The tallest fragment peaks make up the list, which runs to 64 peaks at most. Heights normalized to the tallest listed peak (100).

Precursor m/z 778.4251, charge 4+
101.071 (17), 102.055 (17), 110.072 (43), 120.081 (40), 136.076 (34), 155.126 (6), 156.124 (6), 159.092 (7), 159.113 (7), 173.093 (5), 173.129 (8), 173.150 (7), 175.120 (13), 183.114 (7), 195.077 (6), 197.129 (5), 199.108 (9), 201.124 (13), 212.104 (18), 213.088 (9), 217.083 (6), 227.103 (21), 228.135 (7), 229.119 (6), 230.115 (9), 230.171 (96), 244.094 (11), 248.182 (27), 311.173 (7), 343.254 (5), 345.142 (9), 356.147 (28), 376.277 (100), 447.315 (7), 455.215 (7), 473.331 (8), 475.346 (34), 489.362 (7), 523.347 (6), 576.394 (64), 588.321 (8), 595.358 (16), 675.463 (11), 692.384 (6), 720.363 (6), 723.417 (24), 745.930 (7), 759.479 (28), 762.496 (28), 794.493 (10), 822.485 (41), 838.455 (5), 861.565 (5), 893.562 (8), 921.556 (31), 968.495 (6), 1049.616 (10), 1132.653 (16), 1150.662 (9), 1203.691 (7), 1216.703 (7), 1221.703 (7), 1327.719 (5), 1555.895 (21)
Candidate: RPLIDQVVQTALSETQDPEEVSVTVK[TMT6plex]
Estimated confidence: very high
Theoretical neutral mass: 3109.6710 Da
Mass error: +0.1 ppm
Share of listed intensity explained: 58%
Organism: Homo sapiens
Residues whose order the peaks leave open: R1-D5, L12-D17, P18-E20
What each peak is: 101.071 is immonium Q, 102.055 is immonium E, 175.120 is b3-H2O^2+, 230.171 is tag ion, 345.142 is int. TQD, 356.147 is int. PEE, 376.277 is y1, 455.215 is int. PEEV, 475.346 is y2, 576.394 is y3, 595.358 is b5, 675.463 is y4, 723.417 is b6, 762.496 is y5, 794.493 is a7, 822.485 is b7, 861.565 is y6, 893.562 is a8, 921.556 is b8, 1049.616 is b9, 1132.653 is b10-H2O, 1150.662 is b10, 1203.691 is b11-H2O, 1216.703 is y9, 1221.703 is b11

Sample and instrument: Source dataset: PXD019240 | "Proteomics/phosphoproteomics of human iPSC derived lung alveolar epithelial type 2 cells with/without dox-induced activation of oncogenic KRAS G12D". This sample is of Homo sapiens origin. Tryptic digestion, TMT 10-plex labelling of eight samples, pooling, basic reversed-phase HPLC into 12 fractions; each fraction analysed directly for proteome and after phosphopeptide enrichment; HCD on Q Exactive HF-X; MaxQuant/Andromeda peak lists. Conditions of this sample: strain: iPSC line with NKX2-1 GFP and SFTPC tdTomato reporters; material: iPSC-derived alveolar epithelial type 2 cells; genotype: doxycycline-inducible KRAS G12D in AAVS1; extract: whole proteome; tmt mix: doxycycline vs vehicle. The peptides result from digestion with trypsin. The instrument was Q Exactive HF-X. Multiply charged fragments may be listed at their singly charged m/z, since the data were charge-deconvoluted.